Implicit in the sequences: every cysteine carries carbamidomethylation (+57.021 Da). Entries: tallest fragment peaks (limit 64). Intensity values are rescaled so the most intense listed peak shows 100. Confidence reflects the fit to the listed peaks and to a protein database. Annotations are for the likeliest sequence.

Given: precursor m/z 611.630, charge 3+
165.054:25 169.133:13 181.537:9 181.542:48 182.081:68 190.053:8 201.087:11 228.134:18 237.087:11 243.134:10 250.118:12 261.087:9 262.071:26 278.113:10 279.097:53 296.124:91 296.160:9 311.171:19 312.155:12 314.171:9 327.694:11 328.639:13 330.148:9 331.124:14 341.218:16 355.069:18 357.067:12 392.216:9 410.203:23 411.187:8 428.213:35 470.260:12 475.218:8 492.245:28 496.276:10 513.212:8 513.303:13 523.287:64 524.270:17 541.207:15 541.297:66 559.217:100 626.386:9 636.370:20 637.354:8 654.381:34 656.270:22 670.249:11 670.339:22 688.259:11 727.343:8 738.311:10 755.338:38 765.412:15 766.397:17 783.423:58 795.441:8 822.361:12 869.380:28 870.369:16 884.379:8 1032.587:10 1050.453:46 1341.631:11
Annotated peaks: 182.081: y1; 201.087: b2; 228.134: int. IN; 243.134: int. LE; 278.113: y2-H2O; 279.097: y2-NH3; 296.124: y2; 296.160: b3-H2O; 311.171: int. PVN; 312.155: int. DPV; 314.171: b3; 330.148: int. PMT; 331.124: int. TND; 341.218: int. INL; 410.203: b4-H2O; 411.187: b4-NH3; 428.213: b4; 470.260: int. NLLE; 475.218: y4-NH3; 492.245: y4; 513.303: a5; 523.287: b5-H2O; 524.270: b5-NH3; 541.297: b5; 559.217: int. PMTND; 626.386: a6; 636.370: b6-H2O; 637.354: b6-NH3; 654.381: b6; 656.270: int. PMTNDP; 765.412: b7-H2O; 766.397: b7-NH3; 783.423: b7; 822.361: y7; 1050.453: y9; 1341.631: b12
Peptide call: EAINLLEPMTNDPVNY (prob. 99%)
Calculated mass: 1831.8662 Da; Backbone bonds with an ion: 10 of 15; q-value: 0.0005; Source protein: 26S proteasome non-ATPase regulatory subunit 1 (PSMD1, Q99460); Position in protein: 667-682; Protein's organism: Homo sapiens; Cleavage: one end was not made by the enzyme; Residues whose order the peaks leave open: E1-A2, P8-M9, T10-D12, P13-V14

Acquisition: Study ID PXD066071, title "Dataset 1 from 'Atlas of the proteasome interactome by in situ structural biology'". This sample is of Homo sapiens origin. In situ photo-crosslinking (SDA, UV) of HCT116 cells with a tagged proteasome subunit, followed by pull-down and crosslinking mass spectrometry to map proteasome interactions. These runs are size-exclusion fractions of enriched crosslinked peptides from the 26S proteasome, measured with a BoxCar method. The sample: treatment: in situ SDA crosslinking with UV; fraction: SEC fraction 8. The enzyme used for digestion was trypsin. Spectra from Orbitrap Eclipse.